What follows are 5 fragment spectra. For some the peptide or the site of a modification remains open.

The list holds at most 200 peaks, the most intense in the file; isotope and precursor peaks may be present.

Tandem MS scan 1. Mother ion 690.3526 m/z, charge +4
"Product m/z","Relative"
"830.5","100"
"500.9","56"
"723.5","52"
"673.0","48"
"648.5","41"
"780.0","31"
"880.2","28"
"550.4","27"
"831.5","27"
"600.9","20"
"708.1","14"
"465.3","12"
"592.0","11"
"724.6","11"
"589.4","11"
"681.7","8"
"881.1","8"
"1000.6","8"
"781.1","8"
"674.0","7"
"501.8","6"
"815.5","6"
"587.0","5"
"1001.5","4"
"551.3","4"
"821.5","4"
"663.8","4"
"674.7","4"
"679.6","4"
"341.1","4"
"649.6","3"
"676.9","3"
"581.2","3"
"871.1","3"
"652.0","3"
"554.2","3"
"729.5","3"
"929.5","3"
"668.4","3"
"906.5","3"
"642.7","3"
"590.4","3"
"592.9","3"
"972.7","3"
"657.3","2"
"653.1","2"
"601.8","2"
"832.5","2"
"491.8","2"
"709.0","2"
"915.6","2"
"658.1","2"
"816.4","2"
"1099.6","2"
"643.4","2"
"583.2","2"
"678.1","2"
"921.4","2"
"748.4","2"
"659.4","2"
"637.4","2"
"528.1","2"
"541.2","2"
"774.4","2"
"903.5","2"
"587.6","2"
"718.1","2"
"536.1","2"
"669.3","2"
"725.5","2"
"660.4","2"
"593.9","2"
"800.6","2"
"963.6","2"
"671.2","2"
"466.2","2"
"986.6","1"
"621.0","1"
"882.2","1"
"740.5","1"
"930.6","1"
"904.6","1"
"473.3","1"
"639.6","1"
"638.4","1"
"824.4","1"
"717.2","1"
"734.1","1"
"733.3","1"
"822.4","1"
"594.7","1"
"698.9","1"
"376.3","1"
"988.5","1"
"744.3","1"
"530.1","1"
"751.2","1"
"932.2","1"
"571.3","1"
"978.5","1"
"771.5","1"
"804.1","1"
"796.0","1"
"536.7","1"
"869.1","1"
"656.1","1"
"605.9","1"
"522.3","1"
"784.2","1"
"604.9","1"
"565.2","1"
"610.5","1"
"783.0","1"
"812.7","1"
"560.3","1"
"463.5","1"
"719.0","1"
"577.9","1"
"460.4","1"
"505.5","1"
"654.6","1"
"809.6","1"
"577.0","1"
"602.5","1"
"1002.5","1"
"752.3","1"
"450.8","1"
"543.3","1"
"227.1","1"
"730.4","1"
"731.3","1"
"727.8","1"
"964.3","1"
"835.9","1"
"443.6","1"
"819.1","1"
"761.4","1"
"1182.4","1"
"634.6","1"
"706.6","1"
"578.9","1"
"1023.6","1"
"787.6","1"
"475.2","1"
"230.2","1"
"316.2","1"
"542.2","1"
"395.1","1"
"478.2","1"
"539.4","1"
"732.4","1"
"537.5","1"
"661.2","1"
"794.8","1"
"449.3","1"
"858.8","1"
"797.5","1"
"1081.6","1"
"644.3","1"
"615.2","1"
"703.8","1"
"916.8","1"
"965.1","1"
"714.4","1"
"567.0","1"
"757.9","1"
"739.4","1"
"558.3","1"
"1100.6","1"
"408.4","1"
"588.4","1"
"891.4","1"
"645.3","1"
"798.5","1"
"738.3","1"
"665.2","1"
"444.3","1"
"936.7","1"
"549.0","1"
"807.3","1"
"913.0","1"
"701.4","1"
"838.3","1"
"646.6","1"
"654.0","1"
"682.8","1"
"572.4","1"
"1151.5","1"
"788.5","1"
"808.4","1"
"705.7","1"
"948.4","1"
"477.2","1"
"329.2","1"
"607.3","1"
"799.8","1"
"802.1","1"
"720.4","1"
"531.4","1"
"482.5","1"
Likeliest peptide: (tmt)-MVEPENAVTITPLRPEDDYSPR
Match confidence: 0.99
Alternative assignments: -
Annotated peaks: 465.3 b(6)++, 500.9 b(7)++, 550.4 b(8)++, 589.4 b(3), 590.4 b(3) isotope, 600.9 b(9)++, 668.4 b(4)-H2O, 673.0 y(11)++, 708.1 b(11)++, 723.5 y(12)++, 780.0 y(13)++, 815.5 b(5), 816.4 b(5) isotope, 830.5 y(14)++, 880.2 y(15)++, 915.6 y(16)++, 929.5 b(6), 930.6 b(6) isotope, 1000.6 b(7), 1001.5 b(7) isotope, 1099.6 b(8), 1100.6 b(8) isotope

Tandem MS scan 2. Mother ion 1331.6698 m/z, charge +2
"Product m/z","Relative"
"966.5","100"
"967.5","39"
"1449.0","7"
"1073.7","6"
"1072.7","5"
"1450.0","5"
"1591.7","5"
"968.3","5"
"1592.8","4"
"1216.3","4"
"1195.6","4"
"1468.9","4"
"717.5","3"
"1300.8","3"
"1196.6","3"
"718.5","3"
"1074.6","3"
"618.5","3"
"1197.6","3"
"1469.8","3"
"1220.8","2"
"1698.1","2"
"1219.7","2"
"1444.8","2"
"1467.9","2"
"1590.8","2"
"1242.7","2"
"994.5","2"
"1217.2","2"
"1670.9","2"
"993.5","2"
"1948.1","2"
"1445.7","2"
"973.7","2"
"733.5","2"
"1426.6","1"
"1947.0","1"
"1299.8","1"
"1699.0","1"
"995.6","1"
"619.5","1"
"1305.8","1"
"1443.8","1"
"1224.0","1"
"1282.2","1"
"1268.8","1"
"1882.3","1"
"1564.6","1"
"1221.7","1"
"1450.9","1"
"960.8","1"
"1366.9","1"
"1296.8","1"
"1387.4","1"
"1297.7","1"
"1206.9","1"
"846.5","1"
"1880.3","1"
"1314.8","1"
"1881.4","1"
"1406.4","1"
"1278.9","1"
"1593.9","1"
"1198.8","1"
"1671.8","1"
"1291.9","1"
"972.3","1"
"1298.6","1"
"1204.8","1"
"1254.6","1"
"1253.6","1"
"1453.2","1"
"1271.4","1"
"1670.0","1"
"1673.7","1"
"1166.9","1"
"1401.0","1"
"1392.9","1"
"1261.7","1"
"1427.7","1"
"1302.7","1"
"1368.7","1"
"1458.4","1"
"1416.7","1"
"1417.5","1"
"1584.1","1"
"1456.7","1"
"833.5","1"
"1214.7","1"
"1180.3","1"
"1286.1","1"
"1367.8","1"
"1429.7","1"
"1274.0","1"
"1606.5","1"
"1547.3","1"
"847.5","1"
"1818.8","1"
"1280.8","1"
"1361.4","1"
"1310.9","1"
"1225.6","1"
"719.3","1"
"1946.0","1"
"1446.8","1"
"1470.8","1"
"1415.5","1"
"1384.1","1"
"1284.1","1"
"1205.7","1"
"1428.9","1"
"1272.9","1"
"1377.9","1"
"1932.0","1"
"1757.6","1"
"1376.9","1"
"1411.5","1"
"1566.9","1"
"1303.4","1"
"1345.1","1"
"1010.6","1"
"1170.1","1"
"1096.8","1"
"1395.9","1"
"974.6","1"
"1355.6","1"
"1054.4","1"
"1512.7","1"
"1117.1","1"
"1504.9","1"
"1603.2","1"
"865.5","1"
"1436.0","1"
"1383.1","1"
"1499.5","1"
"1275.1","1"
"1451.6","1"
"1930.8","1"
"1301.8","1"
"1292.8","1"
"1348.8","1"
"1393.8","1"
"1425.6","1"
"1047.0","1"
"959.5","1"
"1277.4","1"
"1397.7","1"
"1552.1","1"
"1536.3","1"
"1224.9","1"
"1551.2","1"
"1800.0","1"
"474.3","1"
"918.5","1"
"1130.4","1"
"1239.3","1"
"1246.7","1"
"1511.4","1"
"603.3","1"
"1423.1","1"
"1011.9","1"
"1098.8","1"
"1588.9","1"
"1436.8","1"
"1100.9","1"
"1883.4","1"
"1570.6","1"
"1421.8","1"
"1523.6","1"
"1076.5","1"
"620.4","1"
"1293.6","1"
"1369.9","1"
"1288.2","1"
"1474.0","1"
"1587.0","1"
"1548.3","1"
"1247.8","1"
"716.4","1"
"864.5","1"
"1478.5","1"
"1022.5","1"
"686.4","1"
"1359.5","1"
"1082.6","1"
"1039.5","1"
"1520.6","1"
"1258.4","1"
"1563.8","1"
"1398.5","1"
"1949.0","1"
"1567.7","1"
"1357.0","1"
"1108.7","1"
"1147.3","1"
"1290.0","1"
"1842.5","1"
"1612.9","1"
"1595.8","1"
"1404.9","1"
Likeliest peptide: (tmt)-IMQDFESDTFFPEIDLEK(tmt)
Match confidence: 0.90
Alternative assignments: -
Annotated peaks: 618.5 y(3), 619.5 y(3) isotope, 717.5 b(4), 1072.7 y(7), 1195.6 b(8), 1196.6 b(8) isotope, 1219.7 y(8)

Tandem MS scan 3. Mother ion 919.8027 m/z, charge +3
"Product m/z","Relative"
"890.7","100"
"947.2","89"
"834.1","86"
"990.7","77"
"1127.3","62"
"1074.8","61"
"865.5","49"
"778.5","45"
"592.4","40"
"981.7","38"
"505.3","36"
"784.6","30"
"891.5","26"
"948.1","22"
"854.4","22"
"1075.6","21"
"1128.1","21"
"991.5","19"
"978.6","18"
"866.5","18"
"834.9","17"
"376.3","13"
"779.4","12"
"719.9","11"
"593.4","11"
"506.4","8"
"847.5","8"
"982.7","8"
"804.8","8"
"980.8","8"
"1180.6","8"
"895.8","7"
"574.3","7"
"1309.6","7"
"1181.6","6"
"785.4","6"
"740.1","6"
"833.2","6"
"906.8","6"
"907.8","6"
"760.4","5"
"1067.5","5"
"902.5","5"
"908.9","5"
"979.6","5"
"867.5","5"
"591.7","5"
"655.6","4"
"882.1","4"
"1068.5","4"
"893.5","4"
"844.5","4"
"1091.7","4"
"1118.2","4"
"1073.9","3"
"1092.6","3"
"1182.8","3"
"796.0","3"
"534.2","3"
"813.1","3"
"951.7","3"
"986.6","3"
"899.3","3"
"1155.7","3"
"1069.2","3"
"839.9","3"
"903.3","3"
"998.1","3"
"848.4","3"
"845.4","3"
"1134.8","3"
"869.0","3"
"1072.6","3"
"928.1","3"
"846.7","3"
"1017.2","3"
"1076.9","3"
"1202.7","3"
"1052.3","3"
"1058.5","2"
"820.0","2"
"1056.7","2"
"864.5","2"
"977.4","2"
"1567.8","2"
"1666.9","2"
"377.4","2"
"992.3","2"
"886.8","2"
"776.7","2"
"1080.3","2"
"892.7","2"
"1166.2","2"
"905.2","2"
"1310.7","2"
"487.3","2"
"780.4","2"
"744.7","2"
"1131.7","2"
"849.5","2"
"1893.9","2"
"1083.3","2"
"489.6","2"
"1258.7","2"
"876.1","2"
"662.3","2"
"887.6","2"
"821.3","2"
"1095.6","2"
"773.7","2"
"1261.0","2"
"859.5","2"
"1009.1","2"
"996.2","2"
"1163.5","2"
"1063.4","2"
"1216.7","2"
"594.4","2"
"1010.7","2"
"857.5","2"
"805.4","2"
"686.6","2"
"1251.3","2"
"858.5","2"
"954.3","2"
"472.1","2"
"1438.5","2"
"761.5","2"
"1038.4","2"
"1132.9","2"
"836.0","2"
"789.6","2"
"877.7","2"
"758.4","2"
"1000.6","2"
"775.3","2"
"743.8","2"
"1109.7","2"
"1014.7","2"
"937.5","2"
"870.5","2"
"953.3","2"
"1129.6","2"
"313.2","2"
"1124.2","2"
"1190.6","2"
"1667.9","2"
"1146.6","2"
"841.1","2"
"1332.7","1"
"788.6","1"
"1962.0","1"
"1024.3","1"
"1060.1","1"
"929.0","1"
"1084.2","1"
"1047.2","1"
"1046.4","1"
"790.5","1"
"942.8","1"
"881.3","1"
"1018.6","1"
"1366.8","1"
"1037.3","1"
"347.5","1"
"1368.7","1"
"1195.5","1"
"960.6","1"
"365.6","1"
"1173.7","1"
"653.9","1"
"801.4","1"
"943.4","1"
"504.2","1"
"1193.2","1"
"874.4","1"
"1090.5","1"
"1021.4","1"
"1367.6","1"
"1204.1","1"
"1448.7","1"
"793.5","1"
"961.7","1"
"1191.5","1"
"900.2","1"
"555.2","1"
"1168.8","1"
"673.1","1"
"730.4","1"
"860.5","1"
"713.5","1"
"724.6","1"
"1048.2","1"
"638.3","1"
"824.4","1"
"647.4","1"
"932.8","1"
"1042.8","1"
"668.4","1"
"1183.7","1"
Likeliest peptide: (tmt)-EMYDADLLEEEVIISWSEK(tmt)
Match confidence: 0.99
Alternative assignments: -
Annotated peaks: 376.3 y(1), 377.4 y(1) isotope, 487.3 y(2)-H2O, 505.3 y(2), 506.4 y(2) isotope, 574.3 y(3)-H2O, 592.4 y(3), 593.4 y(3) isotope, 719.9 b(10)++, 760.4 y(4)-H2O, 761.5 y(4)-H2O isotope, 778.5 y(4), 779.4 y(4) isotope, 784.6 b(11)++, 834.1 b(12)++, 847.5 y(5)-H2O, 848.4 y(5)-H2O isotope, 865.5 y(5), 866.5 y(5) isotope, 890.7 b(13)++, 902.5 y(13)++, 947.2 b(14)++, 978.6 y(6), 979.6 y(6) isotope, 981.7 b(15)-H2O++, 990.7 b(15)++, 1067.5 b(7), 1068.5 b(7) isotope, 1074.8 b(16)-H2O++, 1091.7 y(7), 1127.3 b(17)++, 1134.8 y(17)++, 1180.6 b(8), 1181.6 b(8) isotope, 1309.6 b(9), 1310.7 b(9) isotope, 1567.8 b(11), 1666.9 b(12), 1667.9 b(12) isotope

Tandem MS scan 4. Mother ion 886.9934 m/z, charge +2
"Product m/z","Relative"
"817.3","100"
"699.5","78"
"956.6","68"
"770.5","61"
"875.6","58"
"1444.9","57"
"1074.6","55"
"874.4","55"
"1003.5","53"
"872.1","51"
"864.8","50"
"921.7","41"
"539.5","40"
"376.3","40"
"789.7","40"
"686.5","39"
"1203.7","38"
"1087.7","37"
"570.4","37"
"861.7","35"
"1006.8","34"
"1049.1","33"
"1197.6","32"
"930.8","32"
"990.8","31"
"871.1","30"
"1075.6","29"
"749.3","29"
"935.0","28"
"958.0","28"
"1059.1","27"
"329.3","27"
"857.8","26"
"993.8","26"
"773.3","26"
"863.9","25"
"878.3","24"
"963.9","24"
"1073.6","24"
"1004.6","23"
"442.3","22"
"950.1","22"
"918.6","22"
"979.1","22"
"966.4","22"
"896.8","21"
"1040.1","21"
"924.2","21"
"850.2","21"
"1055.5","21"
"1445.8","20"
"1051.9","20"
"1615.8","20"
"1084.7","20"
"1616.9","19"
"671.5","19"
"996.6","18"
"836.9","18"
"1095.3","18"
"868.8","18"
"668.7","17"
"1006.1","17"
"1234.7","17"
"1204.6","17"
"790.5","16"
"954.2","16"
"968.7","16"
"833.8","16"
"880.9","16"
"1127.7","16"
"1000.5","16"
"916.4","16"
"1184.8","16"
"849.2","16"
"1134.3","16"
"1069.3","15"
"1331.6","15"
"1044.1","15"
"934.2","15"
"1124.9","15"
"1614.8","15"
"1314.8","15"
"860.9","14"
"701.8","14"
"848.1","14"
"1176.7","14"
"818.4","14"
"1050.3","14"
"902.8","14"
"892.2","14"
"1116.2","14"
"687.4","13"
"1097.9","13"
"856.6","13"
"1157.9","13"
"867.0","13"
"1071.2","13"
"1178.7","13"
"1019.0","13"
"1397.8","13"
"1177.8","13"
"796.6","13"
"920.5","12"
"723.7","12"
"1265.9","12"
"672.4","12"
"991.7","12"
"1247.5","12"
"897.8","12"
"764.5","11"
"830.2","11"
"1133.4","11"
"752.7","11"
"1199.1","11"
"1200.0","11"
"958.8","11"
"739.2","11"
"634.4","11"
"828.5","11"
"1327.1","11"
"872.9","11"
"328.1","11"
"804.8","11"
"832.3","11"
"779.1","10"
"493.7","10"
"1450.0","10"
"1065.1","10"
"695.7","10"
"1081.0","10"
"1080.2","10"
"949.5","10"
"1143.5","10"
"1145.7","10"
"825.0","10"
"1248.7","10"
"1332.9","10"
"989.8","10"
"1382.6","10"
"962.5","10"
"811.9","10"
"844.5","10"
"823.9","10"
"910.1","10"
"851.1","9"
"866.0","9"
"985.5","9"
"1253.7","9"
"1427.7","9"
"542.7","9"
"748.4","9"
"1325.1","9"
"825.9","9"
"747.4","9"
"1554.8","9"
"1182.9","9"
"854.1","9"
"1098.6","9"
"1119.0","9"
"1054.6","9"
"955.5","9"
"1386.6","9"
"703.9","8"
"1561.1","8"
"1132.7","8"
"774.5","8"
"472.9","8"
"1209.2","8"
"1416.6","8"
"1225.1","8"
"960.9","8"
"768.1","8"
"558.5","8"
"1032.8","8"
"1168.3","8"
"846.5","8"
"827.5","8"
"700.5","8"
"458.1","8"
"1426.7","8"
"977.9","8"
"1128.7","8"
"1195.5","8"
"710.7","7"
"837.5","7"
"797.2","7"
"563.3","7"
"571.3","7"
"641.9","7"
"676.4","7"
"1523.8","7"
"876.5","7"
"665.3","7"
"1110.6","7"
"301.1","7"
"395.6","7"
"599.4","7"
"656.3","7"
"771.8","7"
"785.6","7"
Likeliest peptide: (tmt)-VLQEAWMFYK(tmt)
Match confidence: 0.99
Alternative assignments: -
Annotated peaks: 329.3 b(1), 376.3 y(1), 539.5 y(2), 570.4 b(3), 571.3 b(3) isotope, 671.5 a(4), 686.5 y(3), 687.4 y(3) isotope, 699.5 b(4), 700.5 b(4) isotope, 770.5 b(5), 817.3 y(4), 818.4 y(4) isotope, 878.3 parent-H2O++, 956.6 b(6), 1003.5 y(5), 1004.6 y(5) isotope, 1074.6 y(6), 1075.6 y(6) isotope, 1087.7 b(7), 1203.7 y(7), 1204.6 y(7) isotope, 1234.7 b(8), 1397.8 b(9), 1444.9 y(9), 1445.8 y(9) isotope

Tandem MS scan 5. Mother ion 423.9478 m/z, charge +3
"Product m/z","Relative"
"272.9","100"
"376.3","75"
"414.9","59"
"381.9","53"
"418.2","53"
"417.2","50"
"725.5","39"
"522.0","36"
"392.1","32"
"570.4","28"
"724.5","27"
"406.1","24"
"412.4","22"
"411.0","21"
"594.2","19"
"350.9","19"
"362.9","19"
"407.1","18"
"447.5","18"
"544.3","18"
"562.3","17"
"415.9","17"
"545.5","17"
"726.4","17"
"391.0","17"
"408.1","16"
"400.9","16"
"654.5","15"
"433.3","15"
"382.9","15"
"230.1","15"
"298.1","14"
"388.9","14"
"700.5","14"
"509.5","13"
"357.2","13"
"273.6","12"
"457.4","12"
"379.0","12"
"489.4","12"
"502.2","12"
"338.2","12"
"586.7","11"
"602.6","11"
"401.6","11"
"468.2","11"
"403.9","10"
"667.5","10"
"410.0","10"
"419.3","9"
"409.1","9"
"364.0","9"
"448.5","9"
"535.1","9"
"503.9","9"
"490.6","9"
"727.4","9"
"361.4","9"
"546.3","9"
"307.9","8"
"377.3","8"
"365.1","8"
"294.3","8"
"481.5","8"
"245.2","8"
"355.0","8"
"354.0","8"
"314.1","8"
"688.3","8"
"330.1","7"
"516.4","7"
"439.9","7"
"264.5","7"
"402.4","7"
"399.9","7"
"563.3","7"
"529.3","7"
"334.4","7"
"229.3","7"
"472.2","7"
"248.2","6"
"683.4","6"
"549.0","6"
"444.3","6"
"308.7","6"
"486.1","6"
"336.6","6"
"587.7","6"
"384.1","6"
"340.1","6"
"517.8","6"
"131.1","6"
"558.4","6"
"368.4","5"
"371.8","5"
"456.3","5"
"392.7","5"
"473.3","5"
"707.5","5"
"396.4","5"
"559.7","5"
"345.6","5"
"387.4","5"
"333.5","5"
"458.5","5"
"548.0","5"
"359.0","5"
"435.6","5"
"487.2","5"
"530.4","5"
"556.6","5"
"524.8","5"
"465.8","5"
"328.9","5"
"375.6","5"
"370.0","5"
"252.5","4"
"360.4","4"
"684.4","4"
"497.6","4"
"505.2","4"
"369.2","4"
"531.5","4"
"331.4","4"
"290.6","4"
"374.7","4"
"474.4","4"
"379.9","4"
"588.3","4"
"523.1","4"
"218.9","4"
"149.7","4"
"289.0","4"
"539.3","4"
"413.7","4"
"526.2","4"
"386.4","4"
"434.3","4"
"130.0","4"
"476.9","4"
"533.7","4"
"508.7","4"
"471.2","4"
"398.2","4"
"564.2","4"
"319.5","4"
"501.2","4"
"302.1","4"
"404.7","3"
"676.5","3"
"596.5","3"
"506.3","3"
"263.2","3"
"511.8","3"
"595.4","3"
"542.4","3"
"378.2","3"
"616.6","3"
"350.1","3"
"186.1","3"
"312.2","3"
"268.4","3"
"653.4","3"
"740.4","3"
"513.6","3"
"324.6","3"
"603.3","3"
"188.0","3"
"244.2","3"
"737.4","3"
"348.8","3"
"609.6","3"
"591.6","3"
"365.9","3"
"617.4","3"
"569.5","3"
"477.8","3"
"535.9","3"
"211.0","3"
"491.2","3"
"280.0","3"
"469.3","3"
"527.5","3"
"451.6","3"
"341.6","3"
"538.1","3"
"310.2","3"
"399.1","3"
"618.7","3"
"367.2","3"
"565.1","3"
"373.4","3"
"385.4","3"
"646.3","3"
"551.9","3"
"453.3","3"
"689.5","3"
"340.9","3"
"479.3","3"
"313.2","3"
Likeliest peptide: (tmt)-NLLLPNK(tmt)
Match confidence: 0.65
Alternative assignments: (tmt)-NLLLGPGK(tmt) 0.20; something unlisted 0.15
Annotated peaks for the leading candidate: 350.9 y(4)++, 376.3 y(1), 377.3 y(1) isotope, 381.9 b(5)-H2O++, 391.0 b(5)++, 418.2 parent-H2O+++, 457.4 b(2), 458.5 b(2) isotope, 570.4 b(3), 700.5 y(4)

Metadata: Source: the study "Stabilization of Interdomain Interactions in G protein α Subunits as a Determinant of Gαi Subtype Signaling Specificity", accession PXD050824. The analysed material came from Homo sapiens. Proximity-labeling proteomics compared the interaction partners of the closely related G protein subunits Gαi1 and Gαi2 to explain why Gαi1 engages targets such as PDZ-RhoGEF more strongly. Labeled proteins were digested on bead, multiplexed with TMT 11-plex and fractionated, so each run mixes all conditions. On-bead tryptic digestion of proximity-labeled proteins, TMT 11-plex labeling, high-pH reversed-phase fractionation into eight fractions; nanoLC C18 50 cm, Orbitrap Fusion with multinotch SPS-MS3 quantitation. Proteins were digested with trypsin. Acquired on Orbitrap Fusion with CID. Fragment masses are of low resolution, good to about 0.5 m/z.